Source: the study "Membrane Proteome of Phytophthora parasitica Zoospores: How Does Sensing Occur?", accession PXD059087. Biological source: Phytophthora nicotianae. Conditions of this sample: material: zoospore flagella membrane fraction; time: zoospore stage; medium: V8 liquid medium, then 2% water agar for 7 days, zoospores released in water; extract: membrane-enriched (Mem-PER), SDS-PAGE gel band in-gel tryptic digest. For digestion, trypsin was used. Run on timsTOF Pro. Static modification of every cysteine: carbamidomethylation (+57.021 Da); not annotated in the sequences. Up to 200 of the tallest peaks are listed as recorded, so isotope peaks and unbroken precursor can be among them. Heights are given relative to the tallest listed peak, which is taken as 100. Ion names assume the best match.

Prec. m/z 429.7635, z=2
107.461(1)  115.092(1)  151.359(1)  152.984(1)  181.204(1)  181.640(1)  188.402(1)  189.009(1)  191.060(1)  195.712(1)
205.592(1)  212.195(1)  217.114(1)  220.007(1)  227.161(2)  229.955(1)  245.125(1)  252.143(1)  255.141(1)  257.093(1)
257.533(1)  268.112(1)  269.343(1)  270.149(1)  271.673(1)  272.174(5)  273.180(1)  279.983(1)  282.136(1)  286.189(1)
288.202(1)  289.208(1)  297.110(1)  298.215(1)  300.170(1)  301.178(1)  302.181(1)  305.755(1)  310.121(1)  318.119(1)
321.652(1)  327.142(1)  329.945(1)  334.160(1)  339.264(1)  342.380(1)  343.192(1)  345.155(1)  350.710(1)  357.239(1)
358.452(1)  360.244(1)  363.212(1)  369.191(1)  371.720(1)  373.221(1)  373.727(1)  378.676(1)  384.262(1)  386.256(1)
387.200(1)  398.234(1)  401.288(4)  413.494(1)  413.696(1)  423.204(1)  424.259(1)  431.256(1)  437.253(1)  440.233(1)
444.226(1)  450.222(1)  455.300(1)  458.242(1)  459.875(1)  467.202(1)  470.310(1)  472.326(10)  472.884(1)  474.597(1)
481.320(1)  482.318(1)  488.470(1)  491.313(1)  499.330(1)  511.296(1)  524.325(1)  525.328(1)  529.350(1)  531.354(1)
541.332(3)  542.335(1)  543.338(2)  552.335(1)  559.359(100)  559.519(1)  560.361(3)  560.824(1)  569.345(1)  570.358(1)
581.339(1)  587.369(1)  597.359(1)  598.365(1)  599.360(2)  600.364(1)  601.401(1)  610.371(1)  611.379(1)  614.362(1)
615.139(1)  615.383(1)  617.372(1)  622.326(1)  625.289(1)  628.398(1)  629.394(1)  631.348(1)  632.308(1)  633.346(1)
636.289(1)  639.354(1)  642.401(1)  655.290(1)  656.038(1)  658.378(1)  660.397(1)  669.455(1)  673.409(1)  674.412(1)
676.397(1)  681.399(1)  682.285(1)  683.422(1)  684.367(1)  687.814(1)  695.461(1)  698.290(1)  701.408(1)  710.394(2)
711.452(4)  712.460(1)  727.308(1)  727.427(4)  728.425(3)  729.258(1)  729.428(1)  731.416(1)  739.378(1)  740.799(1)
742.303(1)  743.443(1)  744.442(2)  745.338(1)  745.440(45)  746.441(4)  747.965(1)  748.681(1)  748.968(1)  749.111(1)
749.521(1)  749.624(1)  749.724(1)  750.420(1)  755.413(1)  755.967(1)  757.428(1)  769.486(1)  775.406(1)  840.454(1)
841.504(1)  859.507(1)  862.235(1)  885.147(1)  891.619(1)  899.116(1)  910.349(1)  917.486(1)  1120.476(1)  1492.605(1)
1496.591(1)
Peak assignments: 271.673 y5-NH3++ | 272.174 a2 | 273.180 a2 iso1 | 288.202 y2 | 289.208 y2 iso1 | 298.215 ALI internal | 300.170 b2 | 345.155 WSA internal | 369.191 b3-H2O | 373.221 y6++ | 384.262 y3-NH3 | 387.200 b3 | 401.288 y3 | 440.233 b4-H2O | 455.300 y4-NH3 | 458.242 b4 | 472.326 y4 | 559.359 y5 | 560.361 y5 iso1 | 727.427 y6-H2O | 728.425 y6-H2O iso1 | 729.428 y6-H2O iso2 | 745.440 y6 | 746.441 y6 iso1
Best match: LWSALIR
Reliability: very high, 99%
Runners-up: none
PTMs: none; Chemical formula: C41H67N11O9; Calculated monoisotopic mass: 857.5123 Da; Explained intensity: 79%; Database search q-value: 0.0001; Neutral mass: 857.512 Da; Order not fixed by the main ion series: I6-R7